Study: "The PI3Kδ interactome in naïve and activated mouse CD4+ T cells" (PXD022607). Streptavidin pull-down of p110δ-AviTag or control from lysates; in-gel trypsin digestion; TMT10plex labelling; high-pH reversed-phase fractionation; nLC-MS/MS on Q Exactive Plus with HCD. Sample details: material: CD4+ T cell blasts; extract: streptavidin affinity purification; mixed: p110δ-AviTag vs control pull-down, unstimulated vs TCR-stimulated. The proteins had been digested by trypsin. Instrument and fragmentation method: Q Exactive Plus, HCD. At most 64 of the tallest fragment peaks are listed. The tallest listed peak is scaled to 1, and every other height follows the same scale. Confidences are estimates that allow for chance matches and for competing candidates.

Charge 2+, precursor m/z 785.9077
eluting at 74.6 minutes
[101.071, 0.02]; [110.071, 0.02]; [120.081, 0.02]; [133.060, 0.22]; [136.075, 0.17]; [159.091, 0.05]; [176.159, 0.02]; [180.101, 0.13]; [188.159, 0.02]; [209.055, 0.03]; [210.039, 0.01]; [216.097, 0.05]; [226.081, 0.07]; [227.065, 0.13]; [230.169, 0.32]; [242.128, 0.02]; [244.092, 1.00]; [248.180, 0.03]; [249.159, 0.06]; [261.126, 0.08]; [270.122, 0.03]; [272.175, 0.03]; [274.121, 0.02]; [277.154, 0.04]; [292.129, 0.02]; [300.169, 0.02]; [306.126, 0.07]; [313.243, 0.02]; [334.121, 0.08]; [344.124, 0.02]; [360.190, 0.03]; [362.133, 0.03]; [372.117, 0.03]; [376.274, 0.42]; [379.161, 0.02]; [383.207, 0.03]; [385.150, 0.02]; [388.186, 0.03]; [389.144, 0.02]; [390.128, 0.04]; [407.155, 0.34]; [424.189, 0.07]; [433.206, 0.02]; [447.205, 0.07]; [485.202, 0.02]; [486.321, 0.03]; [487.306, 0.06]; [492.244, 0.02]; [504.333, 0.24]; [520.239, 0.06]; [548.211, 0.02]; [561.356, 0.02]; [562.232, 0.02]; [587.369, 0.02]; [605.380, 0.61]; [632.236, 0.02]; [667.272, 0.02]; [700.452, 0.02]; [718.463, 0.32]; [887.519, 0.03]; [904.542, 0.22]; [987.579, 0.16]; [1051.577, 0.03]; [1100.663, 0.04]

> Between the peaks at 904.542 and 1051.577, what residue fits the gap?
Spacing 147.035 -> methionine (M) with oxidation, residue mass 147.035.

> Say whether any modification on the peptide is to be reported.
The answer is yes: oxidation on M5 and a TMT 6/10/11-plex tag on K10.

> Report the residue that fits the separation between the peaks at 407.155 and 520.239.
The distance between the peaks is 113.084, which fits the residue mass of leucine or isoleucine (L/I), 113.084.

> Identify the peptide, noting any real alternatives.
DQYLM(+15.99)WLTQK(+229.16) (near certain, 99%)

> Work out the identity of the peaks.
imm(Q): 101.071
imm(Y): 136.075
imm(W): 159.091
a(2)+: 216.097
b(2)-H2O+: 226.081
b(2)-NH3+: 227.065
intact tag: 230.169
b(2)+: 244.092
int YL-CO: 249.159
int LM(+15.99): 261.126
int WL-CO: 272.175
int YL: 277.154
int QY: 292.129
int WL: 300.169
int M(+15.99)W-CO: 306.126
int M(+15.99)W: 334.121
y(1)+: 376.274
a(3)+: 379.161
b(3)-H2O+: 389.144
b(3)-NH3+: 390.128
b(3)+: 407.155
int YLM(+15.99): 424.189
int LM(+15.99)W: 447.205
y(2)-H2O+: 486.321
y(2)-NH3+: 487.306
a(4)+: 492.244
y(2)+: 504.333
b(4)+: 520.239
y(3)-H2O+: 587.369
y(3)+: 605.380
b(5)+: 667.272
y(4)-H2O+: 700.452
y(4)+: 718.463
y(5)-NH3+: 887.519
y(5)+: 904.542
y(6)-CH4SO+: 987.579
y(6)+: 1051.577
y(7)-CH4SO+: 1100.663

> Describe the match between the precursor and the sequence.
Using the theoretical m/z of 785.9105, one obtains an error of -3.5 ppm.

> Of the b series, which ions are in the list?
b2, b3, b4 and b5.